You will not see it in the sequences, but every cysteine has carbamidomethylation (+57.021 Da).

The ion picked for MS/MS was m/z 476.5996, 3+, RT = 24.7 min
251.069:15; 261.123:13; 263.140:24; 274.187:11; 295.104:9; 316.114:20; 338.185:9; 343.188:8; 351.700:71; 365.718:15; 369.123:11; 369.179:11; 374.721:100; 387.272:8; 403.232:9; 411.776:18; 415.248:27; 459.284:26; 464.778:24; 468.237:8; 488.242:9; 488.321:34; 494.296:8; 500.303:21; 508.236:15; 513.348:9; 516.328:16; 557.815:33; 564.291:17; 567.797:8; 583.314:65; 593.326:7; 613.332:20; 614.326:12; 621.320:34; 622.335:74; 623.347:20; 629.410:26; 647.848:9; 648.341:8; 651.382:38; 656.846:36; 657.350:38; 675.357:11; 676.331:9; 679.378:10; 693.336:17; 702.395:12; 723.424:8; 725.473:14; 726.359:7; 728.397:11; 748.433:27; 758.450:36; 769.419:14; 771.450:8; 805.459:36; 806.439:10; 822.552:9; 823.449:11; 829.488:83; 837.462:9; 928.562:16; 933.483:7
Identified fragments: {"274.187": "y2", "316.114": "internal EDA", "415.248": "y7++", "464.778": "y8++", "500.303": "y9++", "516.328": "y4", "557.815": "y10++", "613.332": "y11-H2O++", "622.335": "y11++", "629.410": "y5", "758.450": "y6", "829.488": "y7", "928.562": "y8"}
Likeliest peptide: ALEDAVAELNKVR
Match confidence: 0.50
Also possible: ALEDAVAEINKVR (0.50)
The sequence fits with Ile and with Leu.
Measured neutral mass: 1426.777 Da

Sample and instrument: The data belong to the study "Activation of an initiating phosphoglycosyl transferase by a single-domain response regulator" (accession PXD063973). Origin (species): Myxococcus xanthus DK 1622. The sample: strain: DK1622 background; material: cells. Proteins were digested with trypsin. How were the spectra acquired? On Orbitrap Exploris 480, using HCD.